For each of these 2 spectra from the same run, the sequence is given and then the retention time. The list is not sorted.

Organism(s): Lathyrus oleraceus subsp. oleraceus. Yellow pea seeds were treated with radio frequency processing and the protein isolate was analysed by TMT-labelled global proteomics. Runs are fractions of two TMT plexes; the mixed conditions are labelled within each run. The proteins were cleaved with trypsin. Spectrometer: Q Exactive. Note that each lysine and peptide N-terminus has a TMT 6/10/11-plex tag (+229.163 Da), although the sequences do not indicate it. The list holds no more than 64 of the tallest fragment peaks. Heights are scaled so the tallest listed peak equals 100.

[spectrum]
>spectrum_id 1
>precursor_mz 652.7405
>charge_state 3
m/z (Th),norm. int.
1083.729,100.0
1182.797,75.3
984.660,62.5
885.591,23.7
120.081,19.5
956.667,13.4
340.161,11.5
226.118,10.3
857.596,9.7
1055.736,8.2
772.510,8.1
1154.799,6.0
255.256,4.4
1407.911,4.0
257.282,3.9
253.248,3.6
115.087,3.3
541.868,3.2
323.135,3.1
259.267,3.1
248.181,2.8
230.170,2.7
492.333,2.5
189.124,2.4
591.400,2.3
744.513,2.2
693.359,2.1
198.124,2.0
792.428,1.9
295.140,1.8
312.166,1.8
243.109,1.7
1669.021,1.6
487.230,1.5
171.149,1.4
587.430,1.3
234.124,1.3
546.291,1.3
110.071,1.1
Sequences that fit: {"KGQLVVVPQNFVVA": "almost certain"}
Ion assignments:
immonium F: 120.08
y2: 189.12
internal-PQ-CO: 198.12
internal-PQ: 226.12
cleaved tag: 230.17
internal-QN: 243.11
internal-PQN: 340.16
internal-PQNF: 487.23
b1: 587.43
a3: 744.51
b3: 772.51
a4: 857.60
b4: 885.59
a5: 956.67
b5: 984.66
a6: 1055.74
b6: 1083.73
a7: 1154.80
b7: 1182.80
b9: 1407.91
b11: 1669.02
RT (min): 70.4

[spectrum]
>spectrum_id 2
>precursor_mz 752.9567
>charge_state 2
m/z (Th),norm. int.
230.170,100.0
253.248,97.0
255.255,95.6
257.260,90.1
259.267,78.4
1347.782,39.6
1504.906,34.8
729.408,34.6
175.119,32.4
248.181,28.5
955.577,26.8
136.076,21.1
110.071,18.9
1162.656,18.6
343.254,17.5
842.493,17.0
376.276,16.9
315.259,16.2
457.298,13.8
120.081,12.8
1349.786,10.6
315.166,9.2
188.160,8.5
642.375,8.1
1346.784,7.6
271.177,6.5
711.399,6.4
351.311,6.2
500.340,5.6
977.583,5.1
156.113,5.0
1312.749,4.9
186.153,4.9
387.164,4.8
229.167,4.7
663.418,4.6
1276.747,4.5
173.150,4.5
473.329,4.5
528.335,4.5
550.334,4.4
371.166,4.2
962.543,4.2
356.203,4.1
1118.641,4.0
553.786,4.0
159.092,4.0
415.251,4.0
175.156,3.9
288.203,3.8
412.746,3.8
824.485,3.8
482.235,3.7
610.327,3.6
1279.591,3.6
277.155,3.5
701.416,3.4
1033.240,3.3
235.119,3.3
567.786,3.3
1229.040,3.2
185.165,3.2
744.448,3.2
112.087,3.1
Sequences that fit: {"INANSLLYVIR": "almost certain"}
Ion assignments:
immonium R-NH3: 112.09
immonium Y: 136.08
y1: 175.12
cleaved tag: 230.17
y2-NH3: 271.18
y2: 288.20
internal-NSL: 315.17
a1: 315.26
b1: 343.25
internal-NANS: 387.16
b2: 457.30
a3: 500.34
b3: 528.34
y4: 550.33
b4: 642.38
y5: 663.42
a5: 701.42
b5-H2O: 711.40
b5: 729.41
p-NH3^2: 744.45
b6-H2O: 824.49
b6: 842.49
b7: 955.58
y8: 977.58
b8: 1118.64
y10: 1162.66
p: 1504.91
RT (min): 70.8